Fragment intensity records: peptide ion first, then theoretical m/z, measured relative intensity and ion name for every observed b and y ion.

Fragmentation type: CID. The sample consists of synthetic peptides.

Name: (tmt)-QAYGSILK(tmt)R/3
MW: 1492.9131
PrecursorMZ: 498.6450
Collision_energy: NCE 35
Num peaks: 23
175.119 28 y1
266.692 3 y2^2+
323.234 5 y3^2+
358.229 30 b1
379.776 10 y4^2+
423.292 3 y5^2+
429.266 29 b2
451.803 10 y6^2+
532.377 5 y2
533.335 17 y7^2+
568.853 54 y8^2+
592.329 17 b3
645.461 6 y3
649.351 17 b4
660.408 100 b8^2+
736.383 42 b5
758.545 1 y4
845.577 1 y5
849.467 20 b6
902.598 4 y6
962.551 8 b7
1065.662 2 y7
1136.699 4 y8

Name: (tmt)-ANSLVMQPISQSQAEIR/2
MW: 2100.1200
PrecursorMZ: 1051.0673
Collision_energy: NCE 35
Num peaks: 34
301.207 2 b1
415.250 10 b2
417.246 1 y3
459.736 2 y8^2+
488.283 5 y4
502.282 25 b3
615.366 41 b4
616.341 7 y5
703.373 16 y6
714.435 66 b5
800.430 2 y14^2+
831.432 11 y7
843.946 2 y15^2+
845.475 46 b6
900.967 2 y16^2+
918.464 23 y8
973.534 83 b7
1031.548 3 y9
1070.587 3 b8
1128.601 100 y10
1183.671 11 b9
1256.659 26 y11
1270.703 5 b10
1387.700 42 y12
1398.761 3 b11
1485.793 1 b12
1486.768 30 y13
1599.852 6 y14
1613.852 2 b13
1684.889 3 b14
1686.884 2 y15
1800.927 5 y16
1813.932 8 b15
1927.016 4 b16

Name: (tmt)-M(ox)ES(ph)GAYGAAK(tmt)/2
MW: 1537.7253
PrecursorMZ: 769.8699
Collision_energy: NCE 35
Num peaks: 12
376.276 3 y1
377.206 2 b1
447.313 2 y2
506.248 1 b2
575.371 8 y4
673.247 6 b3
730.268 15 b4
738.435 100 y5
801.305 1 b5
866.493 6 y7
964.368 1 b6
1033.492 1 y8

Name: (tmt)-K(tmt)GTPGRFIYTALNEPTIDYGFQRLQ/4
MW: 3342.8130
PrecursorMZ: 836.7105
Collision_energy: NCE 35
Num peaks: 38
373.252 1 b3^2+
416.262 5 y3
456.240 2 y7^2+
544.320 8 y4
550.996 4 b11^3+
620.820 2 y10^2+
626.705 27 b13^3+
658.416 1 b8^2+
669.346 65 y11^2+
669.719 75 b14^3+
691.389 10 y5
702.070 10 b15^3+
733.867 2 y12^2+
735.753 24 b16^3+
739.948 9 b9^2+
748.410 30 y6
773.447 9 b17^3+
790.472 4 b10^2+
811.790 69 b18^3+
825.990 4 b11^2+
866.144 17 b19^3+
882.532 20 b12^2+
885.151 25 b20^3+
911.473 22 y7
934.174 9 b21^3+
939.554 25 b13^2+
976.860 10 b22^3+
1004.075 100 b14^2+
1026.500 32 y8
1028.894 12 b23^3+
1066.589 43 b24^3+
1103.125 12 b16^2+
1139.584 7 y9
1159.667 6 b17^2+
1217.181 13 b18^2+
1240.632 3 y10
1327.223 2 b20^2+
1337.685 15 y11

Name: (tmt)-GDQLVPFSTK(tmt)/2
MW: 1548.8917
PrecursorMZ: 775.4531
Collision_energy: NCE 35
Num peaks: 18
287.192 2 b1
376.276 7 y1
402.219 23 b2
477.323 6 y2
530.277 11 b3
564.355 8 y3
643.361 37 b4
711.424 9 y4
742.430 95 b5
808.477 100 y5
839.482 2 b6
907.545 16 y6
986.551 4 b7
1020.629 6 y7
1073.583 2 b8
1148.688 14 y8
1174.631 4 b9
1263.715 4 y9

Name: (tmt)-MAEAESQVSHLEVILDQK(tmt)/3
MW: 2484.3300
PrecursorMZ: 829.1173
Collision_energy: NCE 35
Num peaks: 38
361.211 1 b1
376.276 31 y1
432.248 3 b2
472.803 3 y6^2+
504.334 61 y2
561.290 15 b3
593.866 3 y8^2+
619.361 54 y3
632.328 14 b4
650.314 51 b10^2+
662.395 15 y9^2+
705.911 11 y10^2+
706.856 47 b11^2+
732.445 71 y4
761.370 24 b5
771.377 94 b12^2+
820.911 42 b13^2+
845.529 56 y5
848.402 8 b6
862.991 6 y13^2+
877.453 100 b14^2+
927.512 4 y14^2+
933.995 22 b15^2+
944.598 38 y6
963.031 4 y15^2+
976.461 17 b7
991.509 67 b16^2+
1027.552 8 y16^2+
1055.538 25 b17^2+
1063.071 4 y17^2+
1073.640 50 y7
1075.529 32 b8
1162.561 24 b9
1186.724 24 y8
1299.620 4 b10
1323.783 3 y9
1410.815 4 y10
1412.704 3 b11

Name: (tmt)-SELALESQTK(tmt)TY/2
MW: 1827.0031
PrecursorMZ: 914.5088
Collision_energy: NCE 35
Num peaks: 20
317.202 6 b1
446.245 32 b2
559.329 32 b3
630.366 53 b4
640.387 15 y3
741.434 18 y4
743.450 44 b5
773.448 100 b10^2+
823.972 78 b11^2+
869.493 13 y5
872.493 59 b6
956.525 67 y6
959.525 11 b7
1085.568 49 y7
1087.583 12 b8
1188.631 9 b9
1198.652 42 y8
1269.689 37 y9
1382.773 24 y10
1511.815 7 y11

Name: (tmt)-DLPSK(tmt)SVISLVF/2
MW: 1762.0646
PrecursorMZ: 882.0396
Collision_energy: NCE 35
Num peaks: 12
345.197 6 b1
458.281 5 b2
543.832 4 b6^2+
593.366 15 b7^2+
649.908 28 b8^2+
693.424 42 b9^2+
749.966 58 b10^2+
799.500 100 b11^2+
1185.724 1 b7
1298.808 2 b8
1305.798 4 y10
1418.882 4 y11

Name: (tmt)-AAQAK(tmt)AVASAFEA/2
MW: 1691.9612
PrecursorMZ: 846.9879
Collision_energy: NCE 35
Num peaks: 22
301.207 2 b1
372.244 2 b2
500.303 16 b3
549.855 25 b7^2+
571.340 3 b4
585.374 16 b8^2+
628.890 41 b9^2+
664.409 32 b10^2+
694.341 1 y7
696.888 1 y12^2+
737.943 36 b11^2+
802.464 100 b12^2+
928.598 4 b5
999.635 4 b6
1098.703 7 b7
1122.636 2 y9
1169.741 3 b8
1193.673 2 y10
1256.773 1 b9
1321.731 1 y11
1327.810 1 b10
1392.768 2 y12

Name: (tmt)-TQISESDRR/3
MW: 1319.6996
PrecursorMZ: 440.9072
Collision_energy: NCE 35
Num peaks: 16
175.119 54 y1
223.627 4 y3^2+
267.143 58 y4^2+
331.220 28 y2
375.180 12 y6^2+
459.276 72 b2
495.751 6 y8^2+
533.279 10 y4
572.361 40 b3
573.801 48 b8^2+
659.393 12 b4
662.322 4 y5
749.354 4 y6
788.435 26 b5
875.467 2 b6
990.494 100 y8